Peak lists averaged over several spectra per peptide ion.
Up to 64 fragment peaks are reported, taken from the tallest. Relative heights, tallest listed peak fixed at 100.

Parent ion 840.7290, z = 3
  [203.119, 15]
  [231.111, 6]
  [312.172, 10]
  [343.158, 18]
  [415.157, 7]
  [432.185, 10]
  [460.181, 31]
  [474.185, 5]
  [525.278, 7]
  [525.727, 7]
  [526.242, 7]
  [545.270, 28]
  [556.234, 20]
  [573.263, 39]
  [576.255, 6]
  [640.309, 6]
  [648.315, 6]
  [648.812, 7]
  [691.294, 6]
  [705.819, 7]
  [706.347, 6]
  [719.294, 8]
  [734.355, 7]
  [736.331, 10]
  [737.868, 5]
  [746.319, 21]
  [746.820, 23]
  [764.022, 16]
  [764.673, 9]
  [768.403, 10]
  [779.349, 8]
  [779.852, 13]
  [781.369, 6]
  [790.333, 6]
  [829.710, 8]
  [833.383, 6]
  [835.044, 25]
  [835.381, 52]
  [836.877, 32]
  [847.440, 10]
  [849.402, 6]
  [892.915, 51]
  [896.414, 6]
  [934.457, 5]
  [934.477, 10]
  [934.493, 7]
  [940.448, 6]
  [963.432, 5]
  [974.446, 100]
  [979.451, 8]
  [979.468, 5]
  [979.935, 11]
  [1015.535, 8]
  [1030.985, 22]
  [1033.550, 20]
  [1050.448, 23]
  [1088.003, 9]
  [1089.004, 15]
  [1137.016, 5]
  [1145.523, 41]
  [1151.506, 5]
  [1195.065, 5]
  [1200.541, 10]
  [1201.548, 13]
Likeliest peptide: MVN[+0.9840]NIYLNFDAFHGDKDHGGVR (probable, 90%) or MVNN[+0.9840]IYLNFDAFHGDKDHGGVR (outside chance, 5%)
The doubt is over which residue is modified.
Formula: C111H162N32O34S | Calculated monoisotopic mass: 2519.1652 Da | Explained intensity: 64% | Order not shown by the fragments: A11-H13, G14-D15, H18-R22
Peak assignments (first sequence):
525.28: y5
640.31: y6
768.40: y7
940.45: y9
648.32: y12 2+
705.82: y13 2+
779.35: y14 2+
892.92: y16 2+
974.45: y17 2+
1030.99: y18 2+
1088.00: y19 2+
1145.52: y20 2+
764.02: y20 3+
1195.07: y21 2+
231.11: b2
460.18: b4
573.26: b5
736.33: b6
849.40: b7
963.43: b8
1137.02: y20-NH3 2+
556.23: b5-NH3
719.29: b6-NH3
203.12: a2
432.19: a4
545.27: a5
835.04: p-NH3 3+
343.16: int N[+0.9840]NI
648.81: y12 2+ isotope
779.85: y14 2+ isotope
835.38: p-NH3 3+ isotope

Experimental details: The sample material stems from Zea mays. MS2 fragmentation method: CID.